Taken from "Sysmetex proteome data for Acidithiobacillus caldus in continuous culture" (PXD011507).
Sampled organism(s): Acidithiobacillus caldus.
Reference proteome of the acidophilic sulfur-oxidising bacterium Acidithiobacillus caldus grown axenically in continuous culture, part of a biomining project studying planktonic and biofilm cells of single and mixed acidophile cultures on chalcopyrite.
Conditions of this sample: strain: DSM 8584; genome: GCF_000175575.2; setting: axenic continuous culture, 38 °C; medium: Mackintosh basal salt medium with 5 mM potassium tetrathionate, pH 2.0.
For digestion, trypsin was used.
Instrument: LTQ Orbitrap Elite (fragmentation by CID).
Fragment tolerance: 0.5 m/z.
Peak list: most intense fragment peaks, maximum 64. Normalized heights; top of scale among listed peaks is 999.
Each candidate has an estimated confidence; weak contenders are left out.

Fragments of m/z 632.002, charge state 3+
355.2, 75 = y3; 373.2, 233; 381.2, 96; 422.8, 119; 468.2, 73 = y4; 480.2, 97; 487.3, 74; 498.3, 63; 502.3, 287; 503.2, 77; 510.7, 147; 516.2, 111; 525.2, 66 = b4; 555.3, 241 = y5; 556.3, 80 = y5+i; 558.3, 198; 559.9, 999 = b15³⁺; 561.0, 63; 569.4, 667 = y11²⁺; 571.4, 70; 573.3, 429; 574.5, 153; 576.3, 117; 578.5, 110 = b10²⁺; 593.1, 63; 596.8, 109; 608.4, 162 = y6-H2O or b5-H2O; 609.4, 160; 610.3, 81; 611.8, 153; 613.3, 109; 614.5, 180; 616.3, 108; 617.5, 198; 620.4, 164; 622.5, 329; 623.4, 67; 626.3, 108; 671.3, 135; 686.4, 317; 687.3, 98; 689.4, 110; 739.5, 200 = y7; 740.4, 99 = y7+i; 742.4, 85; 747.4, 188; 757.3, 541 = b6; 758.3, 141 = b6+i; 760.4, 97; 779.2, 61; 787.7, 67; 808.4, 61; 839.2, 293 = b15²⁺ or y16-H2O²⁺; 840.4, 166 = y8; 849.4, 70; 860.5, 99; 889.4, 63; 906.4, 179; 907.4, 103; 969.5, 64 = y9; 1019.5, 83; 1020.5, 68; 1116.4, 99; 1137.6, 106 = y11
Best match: [+43.0058]-RVPETMPAETLASLHAK
Certainty: medium, 80%
Alternatives: something unlisted - very low, 20%
Precursor neutral mass: 1892.984 Da